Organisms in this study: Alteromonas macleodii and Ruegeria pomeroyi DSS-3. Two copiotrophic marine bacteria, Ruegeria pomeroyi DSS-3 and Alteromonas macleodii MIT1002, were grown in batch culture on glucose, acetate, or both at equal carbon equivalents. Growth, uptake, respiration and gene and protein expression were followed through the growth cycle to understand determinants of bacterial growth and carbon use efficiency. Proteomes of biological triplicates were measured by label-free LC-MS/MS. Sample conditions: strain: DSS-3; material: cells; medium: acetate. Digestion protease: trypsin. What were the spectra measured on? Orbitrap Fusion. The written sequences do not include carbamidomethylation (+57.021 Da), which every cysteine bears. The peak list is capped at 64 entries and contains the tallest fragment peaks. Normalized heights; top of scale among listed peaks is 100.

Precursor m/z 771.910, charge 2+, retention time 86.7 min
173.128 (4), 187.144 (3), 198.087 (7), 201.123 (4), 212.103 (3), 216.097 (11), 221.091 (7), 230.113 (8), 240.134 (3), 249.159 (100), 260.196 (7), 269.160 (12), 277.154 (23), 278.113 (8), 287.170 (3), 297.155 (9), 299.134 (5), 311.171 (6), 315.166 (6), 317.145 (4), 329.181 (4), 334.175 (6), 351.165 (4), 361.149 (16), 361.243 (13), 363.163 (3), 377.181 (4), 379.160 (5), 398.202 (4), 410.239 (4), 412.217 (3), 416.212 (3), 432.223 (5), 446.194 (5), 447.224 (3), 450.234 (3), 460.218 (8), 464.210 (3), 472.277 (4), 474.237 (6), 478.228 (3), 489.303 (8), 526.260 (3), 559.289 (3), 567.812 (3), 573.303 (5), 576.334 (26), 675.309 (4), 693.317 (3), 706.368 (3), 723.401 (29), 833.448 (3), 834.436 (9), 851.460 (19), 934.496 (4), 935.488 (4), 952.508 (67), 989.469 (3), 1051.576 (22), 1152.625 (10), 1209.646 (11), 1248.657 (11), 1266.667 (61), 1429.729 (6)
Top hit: LYGGTVTQFSQTIK 99%
PTMs: none
Intensity explained: 84%
Source protein: O-acetylhomoserine aminocarboxypropyltransferase (SPO1431, Q5LTI3)
Taxon: Ruegeria pomeroyi
Matched peaks:
- a2, 249.159
- y8, 952.508
- y12, 1266.667
- y6, 723.401
- y5, 576.334
- b2, 277.154
- y9, 1051.576
- y7, 851.460
- y3, 361.243
- internal SQ, 216.097
- y12-18, 1248.657
- y11, 1209.646
- y10, 1152.625
- y7-17, 834.436
- y4, 489.303
- internal YGG, 278.113
- internal TQ, 230.113
- internal SQ-18, 198.087
- internal YG, 221.091
- y2, 260.196
- b3, 334.175
- internal VTQ-18, 311.171
- b5-18, 474.237
- y13, 1429.729
- internal GGTV, 315.166
- b6-18, 573.303
- internal SQT-18, 299.134
- internal YGGT, 379.160
- y8-17, 935.488
- internal TV, 201.123
- internal TV-28, 173.128
- y4-17, 472.277
- internal VTQ, 329.181
- y8-18, 934.496
- internal TQF, 377.181
- internal SQT, 317.145
- y7-18, 833.448
- y10-18(2+), 567.812
- internal TQ-18, 212.103
- internal TQFS, 464.210
- internal QFS, 363.163